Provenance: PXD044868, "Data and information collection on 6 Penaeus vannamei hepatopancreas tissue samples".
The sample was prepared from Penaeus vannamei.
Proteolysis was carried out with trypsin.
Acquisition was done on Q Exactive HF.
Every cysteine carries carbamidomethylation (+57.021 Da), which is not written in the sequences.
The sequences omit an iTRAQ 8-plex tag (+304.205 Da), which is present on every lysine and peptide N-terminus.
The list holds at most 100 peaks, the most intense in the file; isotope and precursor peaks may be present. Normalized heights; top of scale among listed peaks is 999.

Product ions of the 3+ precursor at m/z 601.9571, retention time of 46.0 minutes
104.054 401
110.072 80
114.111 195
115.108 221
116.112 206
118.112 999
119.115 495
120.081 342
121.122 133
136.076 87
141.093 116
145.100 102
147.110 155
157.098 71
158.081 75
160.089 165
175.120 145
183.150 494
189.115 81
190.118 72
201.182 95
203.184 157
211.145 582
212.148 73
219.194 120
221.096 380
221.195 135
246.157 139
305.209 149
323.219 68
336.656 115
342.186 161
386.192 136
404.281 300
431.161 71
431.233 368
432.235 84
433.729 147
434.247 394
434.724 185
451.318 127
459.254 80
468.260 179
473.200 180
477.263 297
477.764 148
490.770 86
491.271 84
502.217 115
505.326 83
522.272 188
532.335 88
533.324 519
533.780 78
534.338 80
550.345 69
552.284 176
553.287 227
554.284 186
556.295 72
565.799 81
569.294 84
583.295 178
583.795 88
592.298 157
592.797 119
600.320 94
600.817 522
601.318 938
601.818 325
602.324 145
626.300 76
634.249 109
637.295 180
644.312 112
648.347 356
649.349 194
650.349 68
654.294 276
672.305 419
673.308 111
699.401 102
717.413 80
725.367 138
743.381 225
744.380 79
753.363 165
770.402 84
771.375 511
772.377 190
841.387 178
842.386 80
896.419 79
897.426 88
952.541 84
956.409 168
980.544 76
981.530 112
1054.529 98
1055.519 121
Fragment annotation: 118.112 -> tag reporter; 533.324 -> b2; 119.115 -> tag reporter; 104.054 -> imm M; 404.281 -> b1; 115.108 -> tag reporter; 116.112 -> tag reporter; 114.111 -> tag reporter; 522.272 -> y4; 637.295 -> y5; 841.387 -> y7; 956.409 -> y8; 175.120 -> y1; 246.157 -> y2; 121.122 -> tag reporter; 699.401 -> b4-18; 505.326 -> a2; 717.413 -> b4; 842.386 -> y7+i
Best match: VEPSMDGFDFEAR 0.99
PTMs: only the fixed ones
Molecular formula: C72[13C]7H118N19[15N]O26S
Monoisotopic mass: 1802.8452 Da
Mass error: +2.4 ppm
Share of listed intensity explained: 26%
Neutral mass: 1802.849 Da
Order taken from the database: P3-S4, G7-F8, F10-E11